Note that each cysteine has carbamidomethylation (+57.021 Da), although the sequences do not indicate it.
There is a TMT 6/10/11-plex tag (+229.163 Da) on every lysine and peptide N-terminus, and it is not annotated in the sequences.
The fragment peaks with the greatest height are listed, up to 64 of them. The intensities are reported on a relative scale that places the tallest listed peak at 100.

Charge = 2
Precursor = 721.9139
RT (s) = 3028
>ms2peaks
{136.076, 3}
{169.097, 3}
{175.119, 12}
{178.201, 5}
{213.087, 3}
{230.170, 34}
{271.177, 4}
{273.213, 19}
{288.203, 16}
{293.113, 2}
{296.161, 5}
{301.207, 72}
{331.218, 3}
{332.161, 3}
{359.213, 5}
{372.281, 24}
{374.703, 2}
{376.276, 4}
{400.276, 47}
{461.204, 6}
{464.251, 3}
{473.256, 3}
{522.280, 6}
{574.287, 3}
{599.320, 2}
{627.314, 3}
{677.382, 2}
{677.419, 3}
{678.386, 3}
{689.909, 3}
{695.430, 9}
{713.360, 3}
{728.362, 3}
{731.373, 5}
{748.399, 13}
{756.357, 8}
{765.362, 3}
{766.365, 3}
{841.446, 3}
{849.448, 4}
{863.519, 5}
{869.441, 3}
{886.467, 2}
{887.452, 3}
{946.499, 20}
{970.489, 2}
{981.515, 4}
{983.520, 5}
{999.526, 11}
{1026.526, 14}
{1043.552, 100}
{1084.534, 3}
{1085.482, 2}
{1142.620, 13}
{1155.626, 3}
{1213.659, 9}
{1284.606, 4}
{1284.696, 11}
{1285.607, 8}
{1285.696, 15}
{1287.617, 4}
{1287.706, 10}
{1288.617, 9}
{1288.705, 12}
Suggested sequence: AVPPTPAYELR
P(correct): 99%
PTMs: only the fixed ones
Chemical formula: C64[13C]4H108N15[15N]O18
Theoretical neutral mass: 1441.8132 Da
Explained intensity: 72%
Cleavages seen: 8 of 10
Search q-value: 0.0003
Annotation:
136.076	Y immonium
169.097	internal PA
175.119	y1
230.170	cleaved tag
271.177	y2-NH3
273.213	a1
288.203	y2
293.113	internal YE
296.161	internal PPT
301.207	b1
332.161	internal PAY
372.281	a2
374.703	y6++
400.276	b2
461.204	internal PAYE
464.251	internal PPTPA
522.280	y9++
574.287	internal PAYEL
627.314	internal PPTPAY
677.419	b5-H2O
695.430	b5
731.373	y6-NH3
748.399	y6
849.448	y7
863.519	b7
946.499	y8
1026.526	y9-NH3
1043.552	y9
1142.620	y10
1155.626	b9

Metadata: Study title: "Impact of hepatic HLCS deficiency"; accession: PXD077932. In terms of species, the sample is from Mus musculus. Sample details: run type: fraction series; material: liver; genotype: Hlcs floxed; time: 24 h fasted; tmt mix: eGFP-injected control and iCre-injected Hlcs liver knockout; fraction: 14. Peptides were produced with trypsin as the protease. Acquisition details: instrument Orbitrap Fusion Lumos, fragmentation HCD.